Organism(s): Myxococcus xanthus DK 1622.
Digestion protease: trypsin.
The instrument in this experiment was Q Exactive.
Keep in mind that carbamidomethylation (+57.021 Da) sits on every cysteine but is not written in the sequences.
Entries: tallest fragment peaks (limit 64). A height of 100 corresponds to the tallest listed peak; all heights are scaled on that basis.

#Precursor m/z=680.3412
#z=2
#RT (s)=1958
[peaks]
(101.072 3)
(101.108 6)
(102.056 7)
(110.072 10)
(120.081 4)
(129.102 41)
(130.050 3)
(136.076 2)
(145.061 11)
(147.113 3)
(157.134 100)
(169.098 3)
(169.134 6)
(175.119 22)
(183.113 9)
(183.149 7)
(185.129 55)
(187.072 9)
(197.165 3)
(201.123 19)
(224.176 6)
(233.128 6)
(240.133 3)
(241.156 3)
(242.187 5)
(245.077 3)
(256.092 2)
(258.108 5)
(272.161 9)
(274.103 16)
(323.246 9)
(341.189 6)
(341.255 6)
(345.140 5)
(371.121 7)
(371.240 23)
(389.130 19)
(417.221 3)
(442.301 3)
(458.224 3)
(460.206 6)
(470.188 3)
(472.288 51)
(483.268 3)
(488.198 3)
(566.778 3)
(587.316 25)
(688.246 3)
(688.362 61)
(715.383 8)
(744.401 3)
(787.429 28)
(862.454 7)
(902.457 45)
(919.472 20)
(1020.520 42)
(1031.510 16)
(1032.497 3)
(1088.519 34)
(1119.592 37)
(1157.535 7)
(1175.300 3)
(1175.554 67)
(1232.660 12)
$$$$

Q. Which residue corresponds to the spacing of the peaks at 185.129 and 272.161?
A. A difference of 87.032 is observed; it matches serine (S), residue mass 87.032.

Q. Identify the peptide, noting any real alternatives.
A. ALSGEDVTDTPVR [0.99]

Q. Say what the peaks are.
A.
ion	m/z
a2	157.13
y11	1175.55
y6	688.36
b2	185.13
y4	472.29
y8	902.46
y10	1088.52
y7	787.43
y5	587.32
y3	371.24
y1	175.12
int. SGED	389.13
int. LS	201.12
y9	1031.51
int. SGE	274.10
int. SG	145.06
int. LS-H2O	183.11
b3	272.16
int. GE	187.07
imm E	102.06
y11-H2O	1157.54
b5	458.22
int. ED	245.08
int. SGE-H2O	256.09
Probable co-eluting peptide: KLVTGFQAVNQR (2+), giving b2 242.19, b3 341.26, y3 417.22, b4 442.30, y6 715.38, y7 862.45, y8 919.47, y9 1020.52, y10 1119.59